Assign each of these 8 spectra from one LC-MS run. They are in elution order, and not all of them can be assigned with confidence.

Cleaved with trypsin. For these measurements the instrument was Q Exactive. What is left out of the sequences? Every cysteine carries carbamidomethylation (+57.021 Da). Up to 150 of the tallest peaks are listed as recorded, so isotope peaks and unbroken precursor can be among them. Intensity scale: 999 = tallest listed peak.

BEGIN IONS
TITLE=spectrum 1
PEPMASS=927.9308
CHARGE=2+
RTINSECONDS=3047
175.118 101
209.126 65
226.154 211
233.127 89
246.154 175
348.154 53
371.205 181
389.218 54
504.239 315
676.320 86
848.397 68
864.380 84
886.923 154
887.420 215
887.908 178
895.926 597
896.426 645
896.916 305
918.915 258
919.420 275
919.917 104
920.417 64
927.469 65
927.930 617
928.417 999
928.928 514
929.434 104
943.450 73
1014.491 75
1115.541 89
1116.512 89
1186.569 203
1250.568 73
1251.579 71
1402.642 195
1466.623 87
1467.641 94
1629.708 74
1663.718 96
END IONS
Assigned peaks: 175.118: y1, 246.154: y2, 504.239: y4, 1250.568: y11, 1466.623: y13, 1629.708: y14, 226.154: b2, 389.218: b3, 676.320: b6, 848.397: b8, 1186.569: y11-CH4SO, 1402.642: y13-CH4SO, 209.126: b2-NH3, 371.205: b3-H2O, 1663.718: b15-NH3, 895.926: parent-CH4SO++, 918.915: parent-H2O++, 927.930: parent++, 348.154: int. PYS, 896.426: parent-CH4SO++ isotope, 919.420: parent-H2O++ isotope, 919.917: parent-H2O++ 2nd isotope, 920.417: parent-H2O++ 3rd isotope, 1251.579: y11 isotope
Putative peptide: KPYSEATAQM(+15.99)IDEEAR [0.60] / PKYSEATAQM(+15.99)IDEEAR [0.25]

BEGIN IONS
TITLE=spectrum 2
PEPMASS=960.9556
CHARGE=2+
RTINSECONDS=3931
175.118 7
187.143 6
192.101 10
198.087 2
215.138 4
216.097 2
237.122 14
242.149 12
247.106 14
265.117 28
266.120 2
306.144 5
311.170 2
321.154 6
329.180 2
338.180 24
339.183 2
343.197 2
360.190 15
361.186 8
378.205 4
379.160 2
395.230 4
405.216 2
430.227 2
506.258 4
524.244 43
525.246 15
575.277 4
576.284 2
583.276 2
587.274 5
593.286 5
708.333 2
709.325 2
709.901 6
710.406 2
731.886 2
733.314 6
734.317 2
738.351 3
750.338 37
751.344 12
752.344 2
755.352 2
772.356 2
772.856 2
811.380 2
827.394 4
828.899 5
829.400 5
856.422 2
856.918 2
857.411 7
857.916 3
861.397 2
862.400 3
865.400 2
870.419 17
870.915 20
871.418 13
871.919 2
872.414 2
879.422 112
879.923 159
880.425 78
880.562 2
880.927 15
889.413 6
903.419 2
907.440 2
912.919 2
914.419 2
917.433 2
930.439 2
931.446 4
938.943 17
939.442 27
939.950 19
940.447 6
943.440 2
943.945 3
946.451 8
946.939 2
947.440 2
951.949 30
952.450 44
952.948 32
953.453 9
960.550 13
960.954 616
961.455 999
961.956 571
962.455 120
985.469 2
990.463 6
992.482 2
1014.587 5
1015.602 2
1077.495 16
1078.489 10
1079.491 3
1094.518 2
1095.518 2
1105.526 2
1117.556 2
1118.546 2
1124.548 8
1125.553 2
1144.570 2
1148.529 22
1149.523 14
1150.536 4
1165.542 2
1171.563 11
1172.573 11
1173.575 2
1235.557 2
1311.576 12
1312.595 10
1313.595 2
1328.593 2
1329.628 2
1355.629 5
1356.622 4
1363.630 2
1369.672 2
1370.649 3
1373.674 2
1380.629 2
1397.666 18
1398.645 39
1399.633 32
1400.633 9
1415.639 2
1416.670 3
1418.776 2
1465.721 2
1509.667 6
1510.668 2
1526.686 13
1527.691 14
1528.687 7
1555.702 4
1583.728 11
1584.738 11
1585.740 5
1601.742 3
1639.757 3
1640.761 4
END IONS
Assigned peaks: 338.180: y2, 524.244: y4, 750.338: y6, 1094.518: y9, 1165.542: y10, 583.276: y10++, 1415.639: y12, 708.333: y12++, 772.356: y13++, 828.899: y14++, 879.422: y15++, 265.117: b2, 378.205: b3, 506.258: b4, 593.286: b5, 827.394: b7, 914.419: b8, 1171.563: b10, 1397.666: b12, 1583.728: b14, 870.419: b15++, 321.154: y2-NH3, 733.314: y6-NH3, 889.413: y7-NH3, 990.463: y8-NH3, 1077.495: y9-NH3, 1148.529: y10-NH3, 1311.576: y11-NH3, 1526.686: y13-NH3, 1639.757: y14-NH3, 247.106: b2-H2O, 360.190: b3-H2O, 575.277: b5-H2O, 1380.629: b12-NH3, 237.122: a2, 1369.672: a12, 951.949: parent-H2O++, 952.450: parent-NH3++, 960.954: parent++, 187.143: int. TI-CO, 198.087: int. QS-H2O, 215.138: int. TI, 216.097: int. QS, 242.149: int. IQ, 311.170: int. IQS-H2O, 329.180: int. IQS, 343.197: int. TIQ, 379.160: int. QSY, 430.227: int. TIQS, 266.120: b2 isotope, 339.183: y2 isotope, 525.246: y4 isotope, 576.284: b5-H2O isotope, 734.317: y6-NH3 isotope, 751.344: y6 isotope, 752.344: y6 2nd isotope, 772.856: y13++ isotope, 829.400: y14++ isotope, 870.915: b15++ isotope, 871.418: b15++ 2nd isotope, 871.919: b15++ 3rd isotope, 879.923: y15++ isotope, 880.425: y15++ 2nd isotope, 880.927: y15++ 3rd isotope, 952.948: parent-NH3++ isotope, 953.453: parent-NH3++ 2nd isotope, 961.455: parent++ isotope, 961.956: parent++ 2nd isotope, 962.455: parent++ 3rd isotope, 1078.489: y9-NH3 isotope, 1079.491: y9-NH3 2nd isotope, 1095.518: y9 isotope, 1149.523: y10-NH3 isotope, 1150.536: y10-NH3 2nd isotope, 1172.573: b10 isotope, 1173.575: b10 2nd isotope, 1527.691: y13-NH3 isotope, 1528.687: y13-NH3 2nd isotope, 1584.738: b14 isotope, 1585.740: b14 2nd isotope, 1640.761: y14-NH3 isotope
Putative peptide: YTIQSYASTRPEGERY [0.99]
Precursor mass error: -2.4 ppm

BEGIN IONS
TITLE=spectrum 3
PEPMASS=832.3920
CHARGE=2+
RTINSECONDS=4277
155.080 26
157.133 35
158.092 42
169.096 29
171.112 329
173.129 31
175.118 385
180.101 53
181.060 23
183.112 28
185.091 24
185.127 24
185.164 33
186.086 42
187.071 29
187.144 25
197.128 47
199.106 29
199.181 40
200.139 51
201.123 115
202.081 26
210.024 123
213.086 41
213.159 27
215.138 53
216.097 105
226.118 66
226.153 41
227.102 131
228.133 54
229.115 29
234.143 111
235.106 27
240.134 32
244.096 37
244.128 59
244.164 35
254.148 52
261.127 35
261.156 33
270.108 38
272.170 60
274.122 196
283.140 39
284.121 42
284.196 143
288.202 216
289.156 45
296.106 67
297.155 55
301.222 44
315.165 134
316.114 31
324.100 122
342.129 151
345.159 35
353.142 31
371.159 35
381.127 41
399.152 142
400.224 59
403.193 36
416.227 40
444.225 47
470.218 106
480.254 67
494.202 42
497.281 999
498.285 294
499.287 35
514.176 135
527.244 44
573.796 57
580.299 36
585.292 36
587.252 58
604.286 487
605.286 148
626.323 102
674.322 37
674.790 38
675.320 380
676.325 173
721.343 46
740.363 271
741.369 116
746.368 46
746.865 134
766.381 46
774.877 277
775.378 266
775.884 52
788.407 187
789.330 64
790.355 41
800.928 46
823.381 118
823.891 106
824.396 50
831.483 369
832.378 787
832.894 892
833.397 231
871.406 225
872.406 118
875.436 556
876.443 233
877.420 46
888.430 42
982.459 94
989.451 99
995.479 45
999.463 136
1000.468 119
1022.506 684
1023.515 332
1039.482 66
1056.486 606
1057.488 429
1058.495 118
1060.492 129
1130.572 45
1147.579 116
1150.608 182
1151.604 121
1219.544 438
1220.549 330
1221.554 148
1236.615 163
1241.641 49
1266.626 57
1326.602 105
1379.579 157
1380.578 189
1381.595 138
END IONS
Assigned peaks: 175.118: y1, 604.286: y5, 675.320: y6, 788.407: y7, 875.436: y8, 1022.506: y9, 1150.608: y10, 746.368: y13++, 774.877: y14++, 270.108: b3, 399.152: b4, 514.176: b5, 789.330: b7, 989.451: b9, 1060.492: b10, 158.092: y1-NH3, 587.252: y5-NH3, 823.381: parent-H2O++, 284.121: int. GPE, 342.129: int. PED, 605.286: y5 isotope, 676.325: y6 isotope, 775.378: y14++ isotope, 775.884: y14++ 2nd isotope, 876.443: y8 isotope, 1023.515: y9 isotope, 1151.604: y10 isotope
Putative peptide: DGPEDKFSLAPCATR [0.99]
Precursor mass error: +1.4 ppm

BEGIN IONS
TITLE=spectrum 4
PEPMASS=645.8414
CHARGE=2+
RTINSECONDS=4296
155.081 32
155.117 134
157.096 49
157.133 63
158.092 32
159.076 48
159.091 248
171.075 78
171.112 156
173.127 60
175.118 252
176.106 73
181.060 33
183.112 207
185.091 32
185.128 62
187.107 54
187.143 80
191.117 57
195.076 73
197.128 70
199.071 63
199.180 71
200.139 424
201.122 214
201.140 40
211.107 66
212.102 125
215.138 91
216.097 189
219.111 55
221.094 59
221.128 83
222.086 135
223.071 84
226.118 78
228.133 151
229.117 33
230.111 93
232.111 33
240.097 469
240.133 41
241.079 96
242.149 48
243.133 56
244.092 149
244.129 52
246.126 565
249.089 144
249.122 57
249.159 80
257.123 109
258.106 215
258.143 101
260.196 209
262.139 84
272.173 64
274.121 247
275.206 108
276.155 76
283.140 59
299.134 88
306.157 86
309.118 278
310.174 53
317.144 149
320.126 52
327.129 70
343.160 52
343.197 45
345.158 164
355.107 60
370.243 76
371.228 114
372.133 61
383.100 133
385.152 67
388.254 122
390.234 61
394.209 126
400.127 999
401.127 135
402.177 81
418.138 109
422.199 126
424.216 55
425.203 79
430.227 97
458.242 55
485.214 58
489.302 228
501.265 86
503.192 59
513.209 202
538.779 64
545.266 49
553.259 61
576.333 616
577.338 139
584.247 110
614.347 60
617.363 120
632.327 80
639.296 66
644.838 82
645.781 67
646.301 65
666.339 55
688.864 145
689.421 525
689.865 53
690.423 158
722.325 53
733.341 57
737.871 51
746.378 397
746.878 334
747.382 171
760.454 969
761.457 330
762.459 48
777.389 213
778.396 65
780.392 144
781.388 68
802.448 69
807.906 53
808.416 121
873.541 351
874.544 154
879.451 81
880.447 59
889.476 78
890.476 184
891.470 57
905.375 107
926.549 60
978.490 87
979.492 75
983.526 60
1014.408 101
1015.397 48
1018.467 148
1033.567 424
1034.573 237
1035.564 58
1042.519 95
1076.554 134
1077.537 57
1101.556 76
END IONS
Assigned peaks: 260.196: y2, 388.254: y3, 489.302: y4, 576.333: y5, 689.421: y6, 760.454: y7, 873.541: y8, 1033.567: y9, 258.106: b2, 418.138: b3, 370.243: y3-H2O, 371.228: y3-NH3, 240.097: b2-H2O, 241.079: b2-NH3, 400.127: b3-H2O, 513.209: b4-H2O, 584.247: b5-H2O, 230.111: a2, 299.134: int. STQ-H2O, 317.144: int. STQ, 343.197: int. TQL, 345.158: int. CLA, 402.177: int. QCL, 430.227: int. LSTQ, 458.242: int. CLAL, 401.127: b3-H2O isotope, 577.338: y5 isotope, 690.423: y6 isotope, 761.457: y7 isotope, 762.459: y7 2nd isotope, 874.544: y8 isotope, 1034.573: y9 isotope
Putative peptide: EQCLALSTQLK [0.99]
Precursor mass error: +2.6 ppm

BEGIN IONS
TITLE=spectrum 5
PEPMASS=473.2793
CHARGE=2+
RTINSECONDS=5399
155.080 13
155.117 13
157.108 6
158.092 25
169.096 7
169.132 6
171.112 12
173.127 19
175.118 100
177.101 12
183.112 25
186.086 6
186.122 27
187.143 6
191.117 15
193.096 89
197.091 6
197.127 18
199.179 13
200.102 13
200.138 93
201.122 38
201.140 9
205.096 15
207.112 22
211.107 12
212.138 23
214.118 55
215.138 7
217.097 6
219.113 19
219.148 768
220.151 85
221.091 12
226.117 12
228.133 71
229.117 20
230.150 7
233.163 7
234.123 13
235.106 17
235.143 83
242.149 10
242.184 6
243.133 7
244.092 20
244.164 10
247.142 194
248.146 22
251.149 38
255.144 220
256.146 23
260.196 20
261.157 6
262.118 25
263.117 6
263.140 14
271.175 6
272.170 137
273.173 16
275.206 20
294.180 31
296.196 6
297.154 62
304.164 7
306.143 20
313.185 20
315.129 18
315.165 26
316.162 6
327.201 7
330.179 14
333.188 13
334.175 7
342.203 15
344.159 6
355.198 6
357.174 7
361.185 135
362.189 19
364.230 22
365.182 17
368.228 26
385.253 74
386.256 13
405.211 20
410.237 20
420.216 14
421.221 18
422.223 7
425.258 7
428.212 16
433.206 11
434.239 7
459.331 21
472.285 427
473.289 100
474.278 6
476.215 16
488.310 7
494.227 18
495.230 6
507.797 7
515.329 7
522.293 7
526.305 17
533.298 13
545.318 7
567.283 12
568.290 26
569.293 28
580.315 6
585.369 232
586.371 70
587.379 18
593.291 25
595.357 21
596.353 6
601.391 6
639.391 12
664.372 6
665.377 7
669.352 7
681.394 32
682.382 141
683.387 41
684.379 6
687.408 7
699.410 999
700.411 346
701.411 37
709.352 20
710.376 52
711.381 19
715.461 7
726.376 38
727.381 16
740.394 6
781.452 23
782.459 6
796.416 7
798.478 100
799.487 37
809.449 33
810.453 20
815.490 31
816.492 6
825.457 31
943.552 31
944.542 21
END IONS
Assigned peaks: 175.118: y1, 272.170: y2, 385.253: y3, 585.369: y5, 699.410: y6, 798.478: y7, 247.142: b2, 361.185: b3, 157.108: y1-H2O, 158.092: y1-NH3, 255.144: y2-NH3, 368.228: y3-NH3, 228.133: y4-NH3++, 681.394: y6-H2O, 682.382: y6-NH3, 781.452: y7-NH3, 344.159: b3-NH3, 219.148: a2, 333.188: a3, 173.127: int. LS-CO, 183.112: int. LS-H2O, 186.122: int. VN-CO, 201.122: int. LS, 214.118: int. VN, 297.154: int. NLS-H2O, 315.165: int. NLS, 327.201: int. VNL, 220.151: a2 isotope, 248.146: b2 isotope, 256.146: y2-NH3 isotope, 273.173: y2 isotope, 362.189: b3 isotope, 386.256: y3 isotope, 586.371: y5 isotope, 587.379: y5 2nd isotope, 683.387: y6-NH3 isotope, 700.411: y6 isotope, 701.411: y6 2nd isotope, 782.459: y7-NH3 isotope, 799.487: y7 isotope
Putative peptide: FVNLSLPR [0.95]
Precursor mass error: -0.3 ppm

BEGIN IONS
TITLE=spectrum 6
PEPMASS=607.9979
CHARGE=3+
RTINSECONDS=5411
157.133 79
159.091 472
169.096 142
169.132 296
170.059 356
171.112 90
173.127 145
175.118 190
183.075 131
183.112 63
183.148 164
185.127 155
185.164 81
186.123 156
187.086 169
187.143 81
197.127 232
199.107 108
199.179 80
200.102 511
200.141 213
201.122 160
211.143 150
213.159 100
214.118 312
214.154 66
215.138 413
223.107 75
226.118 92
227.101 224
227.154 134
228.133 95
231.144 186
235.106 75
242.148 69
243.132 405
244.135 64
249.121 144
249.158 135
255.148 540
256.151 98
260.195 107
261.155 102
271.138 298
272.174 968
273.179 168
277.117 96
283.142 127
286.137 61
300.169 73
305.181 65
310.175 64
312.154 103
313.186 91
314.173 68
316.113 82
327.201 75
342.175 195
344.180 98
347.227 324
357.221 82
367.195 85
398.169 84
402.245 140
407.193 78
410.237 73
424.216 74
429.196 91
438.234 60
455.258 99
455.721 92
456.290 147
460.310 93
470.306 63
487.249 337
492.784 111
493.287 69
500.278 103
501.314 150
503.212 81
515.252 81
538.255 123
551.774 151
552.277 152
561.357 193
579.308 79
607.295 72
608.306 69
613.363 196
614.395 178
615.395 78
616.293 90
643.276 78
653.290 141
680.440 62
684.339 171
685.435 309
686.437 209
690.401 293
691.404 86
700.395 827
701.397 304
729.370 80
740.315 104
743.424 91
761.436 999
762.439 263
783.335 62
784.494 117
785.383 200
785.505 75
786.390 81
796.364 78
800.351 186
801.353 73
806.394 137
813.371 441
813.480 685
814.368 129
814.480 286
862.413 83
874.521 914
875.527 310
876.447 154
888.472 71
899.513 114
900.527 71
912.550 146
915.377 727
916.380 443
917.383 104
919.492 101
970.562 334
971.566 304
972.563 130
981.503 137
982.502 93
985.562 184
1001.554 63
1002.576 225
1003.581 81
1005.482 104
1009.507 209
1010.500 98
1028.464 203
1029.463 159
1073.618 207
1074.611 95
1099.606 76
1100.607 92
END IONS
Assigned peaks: 344.180: y3, 500.278: y4, 613.363: y5, 700.395: y6, 813.480: y7, 912.550: y8, 171.112: b2, 684.339: b6, 407.193: b7++, 455.721: b8++, 1009.507: b9, 981.503: a9, 701.397: y6 isotope, 814.480: y7 isotope, 982.502: a9 isotope
Putative peptide: GINRENEPVLSLRPID [0.90]
Precursor mass error: -1.4 ppm

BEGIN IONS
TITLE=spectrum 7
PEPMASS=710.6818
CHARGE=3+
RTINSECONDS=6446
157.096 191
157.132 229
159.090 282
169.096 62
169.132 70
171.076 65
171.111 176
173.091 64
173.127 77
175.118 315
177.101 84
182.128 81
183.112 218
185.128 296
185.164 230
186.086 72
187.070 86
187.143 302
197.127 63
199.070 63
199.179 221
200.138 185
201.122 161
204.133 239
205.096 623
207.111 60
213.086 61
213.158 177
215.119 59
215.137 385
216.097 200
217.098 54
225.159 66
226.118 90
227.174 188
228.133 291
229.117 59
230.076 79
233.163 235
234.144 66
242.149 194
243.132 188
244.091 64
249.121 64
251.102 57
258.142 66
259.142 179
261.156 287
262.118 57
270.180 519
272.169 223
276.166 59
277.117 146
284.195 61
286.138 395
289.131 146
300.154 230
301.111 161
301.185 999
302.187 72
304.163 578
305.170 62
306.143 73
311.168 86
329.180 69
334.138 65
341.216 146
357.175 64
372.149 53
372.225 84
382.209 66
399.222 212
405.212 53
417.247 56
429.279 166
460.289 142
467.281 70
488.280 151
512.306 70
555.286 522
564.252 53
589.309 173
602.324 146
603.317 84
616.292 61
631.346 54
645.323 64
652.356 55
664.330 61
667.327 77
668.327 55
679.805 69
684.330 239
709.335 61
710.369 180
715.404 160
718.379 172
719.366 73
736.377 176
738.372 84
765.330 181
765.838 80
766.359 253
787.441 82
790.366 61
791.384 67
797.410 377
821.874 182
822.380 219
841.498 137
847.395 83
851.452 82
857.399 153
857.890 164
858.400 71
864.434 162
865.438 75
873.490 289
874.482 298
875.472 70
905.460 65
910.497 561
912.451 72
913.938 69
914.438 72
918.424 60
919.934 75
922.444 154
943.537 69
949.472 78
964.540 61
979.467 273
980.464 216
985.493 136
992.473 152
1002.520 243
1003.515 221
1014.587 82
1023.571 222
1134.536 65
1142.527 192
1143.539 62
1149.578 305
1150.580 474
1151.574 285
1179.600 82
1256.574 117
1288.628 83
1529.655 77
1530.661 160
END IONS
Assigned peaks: 204.133: y2, 301.185: y3, 429.279: y4, 589.309: y5, 736.377: y6, 864.434: y7, 979.467: y8, 1142.527: y9, 1256.574: y10, 1529.655: y13, 765.330: y13++, 821.874: y14++, 488.280: b5, 992.473: b18++, 847.395: y7-NH3, 1134.536: b11-NH3, 460.289: a5, 302.187: y3 isotope, 765.838: y13++ isotope, 822.380: y14++ isotope, 865.438: y7 isotope, 980.464: y8 isotope, 1143.539: y9 isotope
Putative peptide: FAVLGLGDTNYDQFCKPGK [0.99]
Precursor mass error: -0.8 ppm

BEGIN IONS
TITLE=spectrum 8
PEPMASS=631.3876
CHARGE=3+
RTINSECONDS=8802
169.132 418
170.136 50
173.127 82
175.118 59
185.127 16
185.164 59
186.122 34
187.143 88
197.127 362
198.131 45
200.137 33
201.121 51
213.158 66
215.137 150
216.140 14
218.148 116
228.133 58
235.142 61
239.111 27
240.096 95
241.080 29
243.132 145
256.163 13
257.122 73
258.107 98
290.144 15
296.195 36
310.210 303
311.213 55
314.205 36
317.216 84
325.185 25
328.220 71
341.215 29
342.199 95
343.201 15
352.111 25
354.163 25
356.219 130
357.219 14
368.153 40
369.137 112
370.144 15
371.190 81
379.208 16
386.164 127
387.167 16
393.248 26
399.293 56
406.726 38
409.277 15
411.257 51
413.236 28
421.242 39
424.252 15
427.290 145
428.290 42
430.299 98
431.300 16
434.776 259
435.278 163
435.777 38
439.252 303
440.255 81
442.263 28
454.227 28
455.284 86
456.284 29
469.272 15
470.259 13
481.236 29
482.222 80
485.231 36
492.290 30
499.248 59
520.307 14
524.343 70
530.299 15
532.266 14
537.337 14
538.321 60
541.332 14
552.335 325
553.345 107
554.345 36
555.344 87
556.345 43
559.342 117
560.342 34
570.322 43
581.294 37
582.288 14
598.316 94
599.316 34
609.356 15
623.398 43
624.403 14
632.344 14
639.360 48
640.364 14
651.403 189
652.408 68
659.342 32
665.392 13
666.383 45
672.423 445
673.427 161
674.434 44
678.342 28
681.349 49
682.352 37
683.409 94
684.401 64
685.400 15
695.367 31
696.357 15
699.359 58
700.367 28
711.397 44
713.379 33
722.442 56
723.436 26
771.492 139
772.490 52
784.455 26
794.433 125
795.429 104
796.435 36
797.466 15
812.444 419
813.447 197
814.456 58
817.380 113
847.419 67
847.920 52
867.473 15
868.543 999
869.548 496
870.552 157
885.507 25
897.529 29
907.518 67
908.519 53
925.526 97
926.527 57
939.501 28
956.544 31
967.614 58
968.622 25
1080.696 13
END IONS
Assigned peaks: 218.148: y2, 317.216: y3, 430.299: y4, 559.342: y5, 672.423: y6, 771.492: y7, 868.543: y8, 434.776: y8++, 967.614: y9, 1080.696: y10, 215.137: b2, 328.220: b3, 427.290: b4, 555.344: b5, 683.409: b6, 812.444: b7, 925.526: b8, 200.137: y2-H2O, 201.121: y2-NH3, 541.332: y5-H2O, 197.127: b2-H2O, 310.210: b3-H2O, 409.277: b4-H2O, 537.337: b5-H2O, 538.321: b5-NH3, 665.392: b6-H2O, 666.383: b6-NH3, 794.433: b7-H2O, 907.518: b8-H2O, 187.143: a2, 399.293: a4, 784.455: a7, 897.529: a8, 185.164: int. LV-CO, 213.158: int. LV, 228.133: int. VQ, 240.096: int. QE-H2O, 243.132: int. EL, 257.122: int. QQ, 258.107: int. QE, 296.195: int. VPV, 314.205: int. TLV, 341.215: int. LVQ, 342.199: int. ELV, 368.153: int. QQE-H2O, 371.190: int. QEL, 386.164: int. QQE, 413.236: int. ELVA, 439.252: int. ELVP, 442.263: int. TLVQ, 455.284: int. VLEL, 469.272: int. LVQQ, 470.259: int. QELV, 485.231: int. VQQE, 499.248: int. QQEL, 552.335: int. PVLEL, 651.403: int. PVLELV, 198.131: b2-H2O isotope, 216.140: b2 isotope, 311.213: b3-H2O isotope, 343.201: int. ELV isotope, 387.167: int. QQE isotope, 428.290: b4 isotope, 431.300: y4 isotope, 435.278: y8++ isotope, 435.777: y8++ 2nd isotope, 440.255: int. ELVP isotope, 456.284: int. VLEL isotope, 556.345: b5 isotope, 560.342: y5 isotope, 652.408: int. PVLELV isotope, 673.427: y6 isotope, 674.434: y6 2nd isotope, 772.490: y7 isotope, 813.447: b7 isotope, 814.456: b7 2nd isotope, 869.548: y8 isotope, 870.552: y8 2nd isotope, 908.519: b8-H2O isotope, 926.527: b8 isotope, 968.622: y9 isotope
Putative peptide: ITLVQQELVPVLELVAK [0.99]
Precursor mass error: +0.8 ppm